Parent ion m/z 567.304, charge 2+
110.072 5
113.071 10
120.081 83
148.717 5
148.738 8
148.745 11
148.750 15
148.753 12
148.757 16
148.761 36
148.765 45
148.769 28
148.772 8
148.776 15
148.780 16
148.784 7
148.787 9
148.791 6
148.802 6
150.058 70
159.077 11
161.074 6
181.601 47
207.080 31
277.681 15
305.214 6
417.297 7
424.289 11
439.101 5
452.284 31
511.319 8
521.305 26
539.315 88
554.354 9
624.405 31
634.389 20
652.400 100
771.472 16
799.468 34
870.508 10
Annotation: b3+ at 652.400, b2+ at 539.315, Imm-F at 120.081, y1+ at 150.058, b4+ at 799.468, b1+ at 452.284, a3+ at 624.405, y2+ at 207.080, b2-H2O+ at 521.305, b3-H2O+ at 634.389, a4+ at 771.472, a1+ at 424.289, b5+ at 870.508, a2+ at 511.319, tag ion at 305.214
Suggested sequence: (+304.21)-FSLFAGGM, 0.99
Formula: C47[13C]7H81N9[15N]2O13S
Backbone bonds with an ion: 7 of 7
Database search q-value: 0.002
Order not shown by the fragments: none

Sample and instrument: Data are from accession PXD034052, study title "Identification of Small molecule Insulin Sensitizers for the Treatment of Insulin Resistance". Organism: Mus musculus. The sample: multiplex: pooled TMTpro-16plex channels of mixed experimental conditions. Cleaved with trypsin. Run on Orbitrap Eclipse, fragmented with HCD.